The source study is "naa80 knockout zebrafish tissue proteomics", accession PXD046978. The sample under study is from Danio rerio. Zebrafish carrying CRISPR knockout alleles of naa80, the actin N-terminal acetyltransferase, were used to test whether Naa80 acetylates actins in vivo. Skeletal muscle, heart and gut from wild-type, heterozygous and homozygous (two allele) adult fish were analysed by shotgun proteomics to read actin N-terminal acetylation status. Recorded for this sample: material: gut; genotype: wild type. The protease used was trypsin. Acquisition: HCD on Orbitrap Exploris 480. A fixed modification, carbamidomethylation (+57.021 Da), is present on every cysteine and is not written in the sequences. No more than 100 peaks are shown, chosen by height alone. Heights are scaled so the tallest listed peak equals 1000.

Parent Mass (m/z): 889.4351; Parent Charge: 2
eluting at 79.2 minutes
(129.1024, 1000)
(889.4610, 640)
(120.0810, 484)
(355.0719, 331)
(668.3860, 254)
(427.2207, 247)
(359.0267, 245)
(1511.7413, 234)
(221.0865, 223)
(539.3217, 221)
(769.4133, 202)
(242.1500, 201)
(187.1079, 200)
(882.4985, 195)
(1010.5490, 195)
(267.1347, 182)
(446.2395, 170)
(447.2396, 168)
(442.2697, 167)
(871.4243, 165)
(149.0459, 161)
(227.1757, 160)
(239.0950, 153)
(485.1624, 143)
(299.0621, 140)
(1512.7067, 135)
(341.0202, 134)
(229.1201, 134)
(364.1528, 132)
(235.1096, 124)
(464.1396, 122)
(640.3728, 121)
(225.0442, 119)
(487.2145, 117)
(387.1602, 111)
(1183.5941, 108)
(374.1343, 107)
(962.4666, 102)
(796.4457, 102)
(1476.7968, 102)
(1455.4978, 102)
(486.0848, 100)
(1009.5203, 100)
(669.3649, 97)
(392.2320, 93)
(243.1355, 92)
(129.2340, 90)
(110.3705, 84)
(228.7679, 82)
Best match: DVKPVTEIQQNGSDFT
Confidence: strong, 90%
Modified residues: none | Theoretical neutral mass: 1776.8530 Da | Error: +1.5 ppm | Matched intensity: 28% | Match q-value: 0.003 | Protein: Fatty acid-binding protein 10-A, liver basic (fabp10a, Q9I8L5) | Order not shown by the fragments: D1-V5, Q10-D14, F15-T16
Peak identities:
F immonium: 120.0810
a2: 187.1079
y2: 267.1347
y3-H2O: 364.1528
int. NGSD: 374.1343
int. PVTE: 427.2207
b5: 539.3217
b6: 640.3728
b7: 769.4133
b8: 882.4985
b9: 1010.5490
b14: 1511.7413